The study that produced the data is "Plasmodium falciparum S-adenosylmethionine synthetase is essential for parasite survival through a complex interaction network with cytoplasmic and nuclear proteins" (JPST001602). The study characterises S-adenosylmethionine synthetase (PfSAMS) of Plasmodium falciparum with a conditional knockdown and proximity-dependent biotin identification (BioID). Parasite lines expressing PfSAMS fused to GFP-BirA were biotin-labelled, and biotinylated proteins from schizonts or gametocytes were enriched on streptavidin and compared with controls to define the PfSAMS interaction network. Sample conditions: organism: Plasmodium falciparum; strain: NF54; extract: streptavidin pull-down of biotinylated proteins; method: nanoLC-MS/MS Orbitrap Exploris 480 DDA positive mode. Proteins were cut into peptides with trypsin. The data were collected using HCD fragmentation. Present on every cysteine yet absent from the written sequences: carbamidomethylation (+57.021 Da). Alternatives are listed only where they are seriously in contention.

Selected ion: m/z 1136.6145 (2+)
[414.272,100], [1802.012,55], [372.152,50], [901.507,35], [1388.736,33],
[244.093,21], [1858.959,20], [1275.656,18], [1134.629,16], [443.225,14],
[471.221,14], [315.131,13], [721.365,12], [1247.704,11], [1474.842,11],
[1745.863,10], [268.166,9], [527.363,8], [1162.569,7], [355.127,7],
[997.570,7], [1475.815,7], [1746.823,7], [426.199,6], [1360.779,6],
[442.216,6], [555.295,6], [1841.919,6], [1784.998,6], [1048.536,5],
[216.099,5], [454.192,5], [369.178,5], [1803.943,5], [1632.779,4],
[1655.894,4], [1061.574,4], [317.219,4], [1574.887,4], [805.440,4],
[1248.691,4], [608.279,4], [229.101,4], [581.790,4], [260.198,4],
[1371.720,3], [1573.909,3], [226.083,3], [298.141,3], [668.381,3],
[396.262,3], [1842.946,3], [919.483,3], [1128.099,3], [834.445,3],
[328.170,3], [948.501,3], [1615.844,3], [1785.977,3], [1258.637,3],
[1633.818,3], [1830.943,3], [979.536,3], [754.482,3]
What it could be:
#1 NEAGVPMVNLLHNENIIPGIK (prob. 0.99)
Mods: none | Formula: C100H166N28O30S | Monoisotopic mass: 2271.2045 Da | Share of listed intensity explained: 74% | Bond coverage: 15 of 20 | Neutral mass: 2271.214 Da | Residues whose order the peaks leave open: N1-E2, P6-M7, N9-L10, N13-E14, I20-K21
Ion assignments: y4 414.272; y16 1802.012; b4 372.152; y16²⁺ 901.507; b2 244.093; b17 1858.959; b12 1275.656; y10 1134.629; a5 443.225; b5 471.221; b3 315.131; y11 1247.704; y13 1474.842; b16 1745.863; int IPG 268.166; b4-NH3 355.127; y9 997.570; int PMVN 442.216; int PMVNL 555.295; b17-NH3 1841.919; a2 216.099; b5-NH3 454.192; b15 1632.779; y3 317.219; int PM 229.101; y2 260.198; y14 1573.909; b2-H2O 226.083; int PMVNLL 668.381; y4-H2O 396.262; prec-NH3²⁺ 1128.099; int VPM 328.170; b12-NH3 1258.637; y7 754.482